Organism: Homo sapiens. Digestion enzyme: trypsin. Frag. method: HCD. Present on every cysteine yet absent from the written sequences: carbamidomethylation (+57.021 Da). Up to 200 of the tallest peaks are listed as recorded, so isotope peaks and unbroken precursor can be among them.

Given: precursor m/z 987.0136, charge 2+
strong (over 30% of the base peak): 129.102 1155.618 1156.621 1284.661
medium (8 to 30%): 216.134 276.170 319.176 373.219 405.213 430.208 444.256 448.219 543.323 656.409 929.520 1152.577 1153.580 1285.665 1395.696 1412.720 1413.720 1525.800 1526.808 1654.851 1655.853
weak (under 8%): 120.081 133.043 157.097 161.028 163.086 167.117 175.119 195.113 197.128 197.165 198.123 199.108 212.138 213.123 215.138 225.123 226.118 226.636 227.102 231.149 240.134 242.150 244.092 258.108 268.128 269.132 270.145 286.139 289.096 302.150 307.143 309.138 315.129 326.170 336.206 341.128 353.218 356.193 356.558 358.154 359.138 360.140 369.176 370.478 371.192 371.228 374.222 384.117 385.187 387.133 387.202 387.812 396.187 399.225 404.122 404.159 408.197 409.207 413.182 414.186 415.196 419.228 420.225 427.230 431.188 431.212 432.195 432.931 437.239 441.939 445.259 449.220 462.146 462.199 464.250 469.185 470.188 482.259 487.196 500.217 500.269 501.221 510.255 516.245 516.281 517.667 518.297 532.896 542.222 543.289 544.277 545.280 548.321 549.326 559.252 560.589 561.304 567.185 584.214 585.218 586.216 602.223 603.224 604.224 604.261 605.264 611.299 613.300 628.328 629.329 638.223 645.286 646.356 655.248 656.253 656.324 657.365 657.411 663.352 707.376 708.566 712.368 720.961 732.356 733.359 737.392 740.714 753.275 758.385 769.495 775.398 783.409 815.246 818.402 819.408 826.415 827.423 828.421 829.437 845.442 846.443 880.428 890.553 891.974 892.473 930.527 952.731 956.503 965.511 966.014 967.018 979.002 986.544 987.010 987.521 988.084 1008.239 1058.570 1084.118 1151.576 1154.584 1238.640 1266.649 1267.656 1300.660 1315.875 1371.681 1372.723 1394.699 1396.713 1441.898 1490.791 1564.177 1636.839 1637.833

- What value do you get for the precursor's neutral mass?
  1972.013 Da, which is the difference m/z − 1.00728 multiplied by 2.

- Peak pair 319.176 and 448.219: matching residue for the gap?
  Spacing 129.043 -> glutamate (E), residue mass 129.043.

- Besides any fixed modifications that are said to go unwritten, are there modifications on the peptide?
  Yes. Modification list: carbamylation on the N-terminus.

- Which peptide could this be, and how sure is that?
  (carb)-FKELQEPECIIVAPTR (prob. 99%)

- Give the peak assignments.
  1155.618 y10 | 1156.621 y10 isotope | 1284.661 y11 | 1412.720 y12 | 444.256 y4 | 430.208 b3-H2O | 1285.665 y11 isotope | 1525.800 y13 | 373.219 y3 | 1413.720 y12 isotope | 1654.851 y14 | 1526.808 y13 isotope | 448.219 b3 | 1395.696 y12-NH3 | 1655.853 y14 isotope | 656.409 y6 | 319.176 b2 | 543.323 y5 | 929.520 y8 | 302.150 b2-NH3 | 175.119 y1 | 1266.649 y11-H2O | 1394.699 y12-H2O | 431.188 b3-NH3 | 356.193 y3-NH3 | 892.473 y15 2+ isotope | 891.974 y15 2+ | 199.108 int(PT) | 1637.833 y14-NH3 | 227.102 int(EP) | 258.108 int(QE) | 561.304 b4 | 712.368 int(PECIIV) | 420.225 a3 | 371.228 int(KEL) | 516.245 int(ECII) | 1636.839 y14-H2O | 371.192 int(ELQ) | 387.133 int(PEC) | 613.300 int(PECII) | 133.043 imm C(cam) | 120.081 imm F | 500.217 int(PECI) | 544.277 b4-NH3 | 1058.570 y9 | 1267.656 y11-H2O isotope | 930.527 y8 isotope | 431.212 b3-H2O isotope | 987.010 parent 2+ | 163.086 a1 | 427.230 y4-NH3 | 769.495 y7 | 543.289 b4-H2O | 819.408 y14-NH3 2+ | 445.259 y4 isotope | 432.195 b3-NH3 isotope | 501.221 int(PECI) isotope | 449.220 b3 isotope | 242.150 int(LQ) | 657.411 y6 isotope | 374.222 y3 isotope | 545.280 b4-NH3 isotope | 818.402 b6 | 270.145 int(APT) | 353.218 int(KEL-H2O)

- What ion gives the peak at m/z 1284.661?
  m/z 1284.661 is due to y11, that is, the last 11 residues (EPECIIVAPTR), charge 1+.

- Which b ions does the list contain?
  b2, b3, b4 and b6.

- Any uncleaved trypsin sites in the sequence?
  Count: 1. Location: after K2.